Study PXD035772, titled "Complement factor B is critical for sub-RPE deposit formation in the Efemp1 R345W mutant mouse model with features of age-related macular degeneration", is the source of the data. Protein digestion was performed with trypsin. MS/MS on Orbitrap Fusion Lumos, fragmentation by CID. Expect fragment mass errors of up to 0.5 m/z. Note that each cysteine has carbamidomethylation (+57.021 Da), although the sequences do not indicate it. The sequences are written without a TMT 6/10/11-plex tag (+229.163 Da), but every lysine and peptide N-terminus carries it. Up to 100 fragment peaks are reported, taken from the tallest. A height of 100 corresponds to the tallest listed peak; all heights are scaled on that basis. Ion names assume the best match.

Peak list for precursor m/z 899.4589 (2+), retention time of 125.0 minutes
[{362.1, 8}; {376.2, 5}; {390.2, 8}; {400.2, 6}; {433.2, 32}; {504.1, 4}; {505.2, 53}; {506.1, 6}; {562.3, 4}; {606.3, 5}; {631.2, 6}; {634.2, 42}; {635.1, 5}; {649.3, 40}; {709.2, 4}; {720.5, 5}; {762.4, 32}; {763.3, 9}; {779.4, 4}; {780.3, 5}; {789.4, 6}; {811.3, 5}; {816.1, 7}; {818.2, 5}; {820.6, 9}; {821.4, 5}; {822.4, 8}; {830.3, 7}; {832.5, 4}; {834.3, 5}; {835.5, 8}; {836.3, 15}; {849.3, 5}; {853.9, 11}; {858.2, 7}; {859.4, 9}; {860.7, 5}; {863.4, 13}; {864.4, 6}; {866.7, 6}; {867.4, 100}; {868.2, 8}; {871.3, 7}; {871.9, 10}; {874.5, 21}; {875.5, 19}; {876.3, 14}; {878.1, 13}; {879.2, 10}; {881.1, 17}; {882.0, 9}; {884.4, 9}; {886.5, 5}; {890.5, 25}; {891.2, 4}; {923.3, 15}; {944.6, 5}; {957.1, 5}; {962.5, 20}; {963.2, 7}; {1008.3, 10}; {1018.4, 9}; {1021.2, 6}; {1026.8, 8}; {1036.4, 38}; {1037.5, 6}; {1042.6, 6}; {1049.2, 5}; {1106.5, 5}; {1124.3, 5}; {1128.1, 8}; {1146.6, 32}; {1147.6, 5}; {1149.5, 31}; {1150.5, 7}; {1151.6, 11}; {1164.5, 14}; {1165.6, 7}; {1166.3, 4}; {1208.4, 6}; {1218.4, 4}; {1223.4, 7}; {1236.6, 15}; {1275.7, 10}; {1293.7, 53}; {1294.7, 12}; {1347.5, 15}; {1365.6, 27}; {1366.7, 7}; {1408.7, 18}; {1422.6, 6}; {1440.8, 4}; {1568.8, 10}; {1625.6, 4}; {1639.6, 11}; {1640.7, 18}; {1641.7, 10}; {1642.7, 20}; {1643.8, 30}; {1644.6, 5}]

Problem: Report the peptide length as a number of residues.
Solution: 11 residues long.

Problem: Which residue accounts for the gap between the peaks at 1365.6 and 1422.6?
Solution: The spacing comes out at 57.0. That corresponds to glycine (G), residue mass 57.0.

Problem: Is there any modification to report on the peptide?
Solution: Yes. What should be reported: oxidation on W4.

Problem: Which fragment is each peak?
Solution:
376.2  y1+ +K
433.2  y2+ +G
562.3  y3+ +E
649.3  y4+ +S
762.4  y5+ +I
875.5  y6+ +I
962.5  y7+ +S
1164.5  y8+ +W[+15.9949]
1293.7  y9+ +E
1408.7  y10+ +D
390.2  b1+ +C
505.2  b2+ +D
634.2  b3+ +E
836.3  b4+ +W[+15.9949]
923.3  b5+ +S
1036.4  b6+ +I
1149.5  b7+ +I
1236.6  b8+ +S
1365.6  b9+ +E
1422.6  b10+ +G
1275.7  y9-H2O+
818.2  b4-H2O+
1018.4  b6-H2O+
1347.5  b9-H2O+
362.1  a1+
606.3  a3+
890.5  precursor-H2O++
506.1  b2+ iso1
635.1  b3+ iso1
763.3  y5+ iso1
1037.5  b6+ iso1
1150.5  b7+ iso1
1165.6  y8+ iso1
1294.7  y9+ iso1
1366.7  b9+ iso1

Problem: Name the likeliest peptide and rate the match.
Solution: {"CDEW[+15.9949]SIISEGK": 0.90}

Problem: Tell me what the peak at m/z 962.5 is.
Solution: The peak at m/z 962.5 is y7+: the last 7 residues (SIISEGK), charge 1+.

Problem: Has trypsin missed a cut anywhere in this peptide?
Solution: Zero missed sites.